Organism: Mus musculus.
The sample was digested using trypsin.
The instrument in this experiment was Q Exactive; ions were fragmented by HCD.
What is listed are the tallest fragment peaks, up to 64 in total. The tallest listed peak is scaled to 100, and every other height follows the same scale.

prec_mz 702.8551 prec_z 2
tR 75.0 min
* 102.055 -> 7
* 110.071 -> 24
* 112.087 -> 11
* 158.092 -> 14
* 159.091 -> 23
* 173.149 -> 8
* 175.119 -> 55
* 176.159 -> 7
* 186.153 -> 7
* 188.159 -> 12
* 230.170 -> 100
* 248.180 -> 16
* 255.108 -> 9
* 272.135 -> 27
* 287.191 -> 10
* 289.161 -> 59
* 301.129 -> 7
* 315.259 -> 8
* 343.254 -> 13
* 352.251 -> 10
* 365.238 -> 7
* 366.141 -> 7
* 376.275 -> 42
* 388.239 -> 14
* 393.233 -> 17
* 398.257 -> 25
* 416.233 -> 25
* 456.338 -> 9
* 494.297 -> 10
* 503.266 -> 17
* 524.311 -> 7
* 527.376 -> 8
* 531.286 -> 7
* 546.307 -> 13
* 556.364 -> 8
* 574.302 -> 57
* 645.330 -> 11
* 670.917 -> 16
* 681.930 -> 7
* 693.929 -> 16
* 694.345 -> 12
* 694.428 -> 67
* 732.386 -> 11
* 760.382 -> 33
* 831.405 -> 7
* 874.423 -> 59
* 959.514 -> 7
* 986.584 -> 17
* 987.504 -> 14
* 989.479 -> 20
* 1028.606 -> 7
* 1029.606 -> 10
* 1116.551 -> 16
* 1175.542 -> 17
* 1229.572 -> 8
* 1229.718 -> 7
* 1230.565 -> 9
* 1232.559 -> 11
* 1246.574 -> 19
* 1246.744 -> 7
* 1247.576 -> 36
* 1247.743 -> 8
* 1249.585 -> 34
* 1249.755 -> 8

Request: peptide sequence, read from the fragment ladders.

At charge 2+, a precursor m/z of 702.8551 gives a neutral mass of 1403.696 Da.

y ladder, starting at 19.018 for water plus a proton, read from the C-terminus:
y1 175.119: +156.101 = R
y2 289.161: +114.042 = N
y4 531.286: +242.125 = a gap, perhaps E + L/I
y5 645.330: +114.044 = N
y6 831.405: +186.075 = W
y8 989.479: +158.074 = a gap, perhaps A + S, or G + T
The last y ion falls 415.22 short of MH+, which corresponds to a gap, perhaps W, or A + D, or E + G, after taking off the terminal +229.16

Here is the b series, read from the N-terminus and starting from a proton (1.007):
b1 287.191: +286.184 = G with the terminal +229.16
b2 416.233: +129.042 = E
b3 503.266: +87.033 = S
b4 574.302: +71.036 = A
b5 760.382: +186.080 = W
b6 874.423: +114.041 = N
b7 987.504: +113.081 = L/I
b8 1116.551: +129.047 = E
From the last b ion up to MH+ less water: 270.14 = a gap, perhaps N + R

[TMT6plex]-GESAWNLENR is the matched peptide, and its calculated mass is 1403.700 Da. The masses do not tell L from I, so that choice is not read from the ladders.

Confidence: 99%
Identified fragments: 102.055 is imm(E), 112.087 is imm(R-NH3), 158.092 is y1-NH3, 159.091 is imm(W), 175.119 is y1, 230.170 is cleaved tag, 272.135 is y2-NH3, 287.191 is b1, 289.161 is y2, 301.129 is internal WN, 388.239 is a2, 416.233 is b2, 503.266 is b3, 531.286 is y4, 546.307 is a4, 574.302 is b4, 645.330 is y5, 694.345 is precursor-NH3^2+, 732.386 is a5, 760.382 is b5, 831.405 is y6, 874.423 is b6, 959.514 is a7, 987.504 is b7, 989.479 is y8, 1116.551 is b8